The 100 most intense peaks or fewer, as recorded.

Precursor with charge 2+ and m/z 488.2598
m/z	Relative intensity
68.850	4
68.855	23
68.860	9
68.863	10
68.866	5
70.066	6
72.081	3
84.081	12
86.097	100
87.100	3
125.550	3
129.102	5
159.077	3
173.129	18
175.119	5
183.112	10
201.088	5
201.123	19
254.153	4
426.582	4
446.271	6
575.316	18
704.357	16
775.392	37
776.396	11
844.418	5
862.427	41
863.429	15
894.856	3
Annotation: immonium V at 72.081; immonium L/I at 86.097; immonium L/I+i at 87.100; internal SA at 159.077; a2 at 173.129; y1 at 175.119; b2-H2O at 183.112; internal AE at 201.088; b2 at 201.123; b3-H2O at 254.153; y4 at 446.271; y5 at 575.316; y6 at 704.357; y7 at 775.392; y7+i at 776.396; y8-H2O at 844.418; y8 at 862.427; y8+i at 863.429
Peptide call: ISAEETVAR (very high)
Modifications: none | Molecular formula: C40H70N12O16 | Mass error: +1.8 ppm | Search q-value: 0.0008 | Source protein: Proline-rich protein 36 (PRR36, Q9H6K5) | Species: Homo sapiens | Residues whose order the peaks leave open: T6-A8

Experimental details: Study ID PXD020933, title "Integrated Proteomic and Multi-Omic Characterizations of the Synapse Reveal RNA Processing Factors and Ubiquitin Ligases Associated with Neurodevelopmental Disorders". The study's record names Homo sapiens and Mus musculus. Conditions of this sample: material: fetal cortex; time: third trimester; extract: postsynaptic density fraction. Enzymatic digestion was performed using trypsin. Acquisition details: instrument Q Exactive, fragmentation HCD.